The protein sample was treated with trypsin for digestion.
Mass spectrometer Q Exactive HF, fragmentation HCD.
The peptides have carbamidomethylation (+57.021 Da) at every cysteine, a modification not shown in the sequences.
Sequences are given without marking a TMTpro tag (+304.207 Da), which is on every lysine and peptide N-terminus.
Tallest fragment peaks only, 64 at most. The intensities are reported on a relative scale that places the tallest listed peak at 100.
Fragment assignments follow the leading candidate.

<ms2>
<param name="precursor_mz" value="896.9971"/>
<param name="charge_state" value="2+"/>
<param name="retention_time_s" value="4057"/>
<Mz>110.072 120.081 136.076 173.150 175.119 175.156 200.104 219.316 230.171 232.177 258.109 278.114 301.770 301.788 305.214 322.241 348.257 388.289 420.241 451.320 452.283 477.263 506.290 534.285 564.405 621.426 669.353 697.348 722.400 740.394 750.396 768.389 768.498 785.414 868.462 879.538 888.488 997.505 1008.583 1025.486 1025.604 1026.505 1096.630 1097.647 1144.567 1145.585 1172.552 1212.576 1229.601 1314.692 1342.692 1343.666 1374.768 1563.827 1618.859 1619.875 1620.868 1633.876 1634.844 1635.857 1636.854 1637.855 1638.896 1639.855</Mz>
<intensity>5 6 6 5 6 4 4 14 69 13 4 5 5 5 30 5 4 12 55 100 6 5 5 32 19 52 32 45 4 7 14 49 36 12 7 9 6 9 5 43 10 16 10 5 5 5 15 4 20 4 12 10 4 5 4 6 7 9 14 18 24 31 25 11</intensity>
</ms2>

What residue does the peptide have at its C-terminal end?
Lysine (K).

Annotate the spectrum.
* 120.081 = F immonium
* 136.076 = Y immonium
* 200.104 = int(AQ)
* 258.109 = int(QE)
* 278.114 = int(NY)
* 305.214 = whole tag
* 420.241 = b1
* 451.320 = y1
* 506.290 = a2
* 534.285 = b2
* 564.405 = y2
* 621.426 = y3
* 669.353 = a3
* 697.348 = b3
* 740.394 = a4
* 768.389 = b4
* 768.498 = y4
* 1025.486 = b6
* 1025.604 = y6
* 1096.630 = y7
* 1144.567 = a7
* 1172.552 = b7

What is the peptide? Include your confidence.
DNYAQEFGIK (confidence 90%)